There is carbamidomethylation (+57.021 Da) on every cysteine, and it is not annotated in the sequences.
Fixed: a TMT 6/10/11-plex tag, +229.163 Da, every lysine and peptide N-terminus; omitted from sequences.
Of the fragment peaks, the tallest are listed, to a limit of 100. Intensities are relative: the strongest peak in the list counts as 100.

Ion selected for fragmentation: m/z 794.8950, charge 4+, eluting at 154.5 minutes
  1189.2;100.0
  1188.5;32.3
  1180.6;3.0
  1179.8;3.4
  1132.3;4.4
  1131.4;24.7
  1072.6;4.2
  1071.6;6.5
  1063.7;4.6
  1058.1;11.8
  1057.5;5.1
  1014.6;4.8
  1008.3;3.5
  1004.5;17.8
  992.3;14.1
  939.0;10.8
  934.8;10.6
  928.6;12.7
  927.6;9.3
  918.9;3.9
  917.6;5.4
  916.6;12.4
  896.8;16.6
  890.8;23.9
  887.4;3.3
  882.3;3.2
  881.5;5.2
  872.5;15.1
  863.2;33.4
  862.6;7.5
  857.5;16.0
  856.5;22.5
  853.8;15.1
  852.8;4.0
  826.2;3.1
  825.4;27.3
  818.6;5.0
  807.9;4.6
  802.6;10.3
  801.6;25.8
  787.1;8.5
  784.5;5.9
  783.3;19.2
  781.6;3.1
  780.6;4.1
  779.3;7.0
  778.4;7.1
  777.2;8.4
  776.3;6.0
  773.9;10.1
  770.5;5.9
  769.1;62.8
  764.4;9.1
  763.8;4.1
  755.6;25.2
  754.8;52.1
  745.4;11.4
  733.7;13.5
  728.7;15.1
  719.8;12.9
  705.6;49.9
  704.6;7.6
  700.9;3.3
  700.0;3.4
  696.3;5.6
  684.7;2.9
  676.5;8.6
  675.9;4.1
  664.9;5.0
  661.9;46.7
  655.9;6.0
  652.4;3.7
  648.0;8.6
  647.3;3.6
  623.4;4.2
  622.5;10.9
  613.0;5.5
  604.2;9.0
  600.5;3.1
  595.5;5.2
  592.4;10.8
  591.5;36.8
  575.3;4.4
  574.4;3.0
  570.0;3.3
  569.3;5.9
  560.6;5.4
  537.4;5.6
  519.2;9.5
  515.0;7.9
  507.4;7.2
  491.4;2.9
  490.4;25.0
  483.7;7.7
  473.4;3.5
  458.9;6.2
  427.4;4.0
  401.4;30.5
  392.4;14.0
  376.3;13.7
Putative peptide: VYAVGGHDGNEHLGSMEMFDPLTNK
Confidence in the match: near certain, 99%
Mods: only the fixed ones
Elemental formula: C133[13C]8H216N34[15N]2O43S2
Error: +1.1 ppm
Explained intensity: 45%
Cleavages seen: 11 of 24
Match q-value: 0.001
Protein match: Kelch-like protein 8 (KLHL8, Q9P2G9)
Position in protein: 368-392
Taxon: Homo sapiens
Observed mass: 3175.551 Da
Identified fragments: {"y1": 376.3, "y5++": 401.4, "y2": 490.4, "y2 M+1": 491.4, "y3": 591.5, "y3 M+1": 592.4, "b17+++": 661.9, "y4": 704.6, "b18+++": 705.6, "b12++": 733.7, "b19+++": 754.8, "y5": 801.6, "y5 M+1": 802.6, "b21+++": 825.4, "y13++": 856.5, "b22+++": 863.2, "y22+++": 872.5, "b23+++": 896.8, "y6": 916.6, "y6 M+1": 917.6, "b16++": 927.6, "b24+++": 934.8, "b17++": 992.3, "y7": 1063.7, "b19++": 1131.4, "b20++": 1188.5}

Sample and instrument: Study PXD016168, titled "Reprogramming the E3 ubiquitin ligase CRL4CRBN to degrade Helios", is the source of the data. Organism(s): Homo sapiens. Recorded for this sample: run type: fraction series; strain: Jurkat; material: cells; health: T-cell acute lymphoblastic leukemia cell line; time: 4 hours; tmt channels: vehicle (DMSO) x3, ALV1 1 µM, ALV2 1 µM; fraction: 12. Proteins were digested with trypsin. Mass spectrometer: Orbitrap Fusion Lumos. Fragmentation method: CID. Expect fragment mass errors of up to 0.5 m/z.